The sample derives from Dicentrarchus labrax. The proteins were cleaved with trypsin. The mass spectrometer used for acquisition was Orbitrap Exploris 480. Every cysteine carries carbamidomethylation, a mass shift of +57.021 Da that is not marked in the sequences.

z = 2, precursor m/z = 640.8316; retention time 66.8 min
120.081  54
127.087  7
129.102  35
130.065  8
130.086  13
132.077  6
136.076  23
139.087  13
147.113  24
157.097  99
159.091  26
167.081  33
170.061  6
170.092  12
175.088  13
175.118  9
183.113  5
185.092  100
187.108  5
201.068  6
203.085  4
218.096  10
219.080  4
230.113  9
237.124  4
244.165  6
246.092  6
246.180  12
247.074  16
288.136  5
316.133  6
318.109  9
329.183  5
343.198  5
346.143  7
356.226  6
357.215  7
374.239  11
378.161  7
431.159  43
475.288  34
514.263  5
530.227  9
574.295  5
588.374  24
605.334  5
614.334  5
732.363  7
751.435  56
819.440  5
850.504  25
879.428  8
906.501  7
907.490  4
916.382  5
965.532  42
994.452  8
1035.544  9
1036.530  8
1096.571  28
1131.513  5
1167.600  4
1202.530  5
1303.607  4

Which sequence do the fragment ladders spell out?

The precursor's neutral mass is 1279.649 Da, given m/z 640.8316 and charge 2+.

Here is the y series, read from the C-terminus and starting from water plus a proton (19.018):
y1 147.113: +128.095 = K
y2 246.180: +99.067 = V
y3 374.239: +128.059 = Q
y4 475.288: +101.049 = T
y5 588.374: +113.086 = L/I
y6 751.435: +163.061 = Y
y7 850.504: +99.069 = V
y8 965.532: +115.028 = D
y9 1096.571: +131.039 = M
y10 1167.600: +71.029 = A
Whole peptide (MH+) minus the last y ion: 113.06 = A with the terminal +42.01

b ions read from the N-terminal end; the starting point is a proton (1.007):
b2 185.092: +184.085 = a gap that could be P + S
b3 316.133: +131.041 = M
b4 431.159: +115.026 = D
b5 530.227: +99.068 = V

The peptide matched here is (ac)-AAMDVYLTQVK; its mass is calculated as 1279.648 Da. Caveat: nothing in these steps tells L from I.

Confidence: fairly high
Identified fragments:
129.102: y1-H2O
130.086: y1-NH3
136.076: imm. Y
147.113: y1
157.097: a2
167.081: b2-H2O
175.088: internal-AM-CO
185.092: b2
203.085: internal-AM
219.080: internal-MD-CO
230.113: internal-TQ
246.180: y2
247.074: internal-MD
288.136: a3
316.133: b3
329.183: internal-TQV
343.198: internal-LTQ
346.143: internal-MDV
357.215: y3-NH3
374.239: y3
431.159: b4
475.288: y4
530.227: b5
588.374: y5
751.435: y6
850.504: y7
965.532: y8
1096.571: y9
1167.600: y10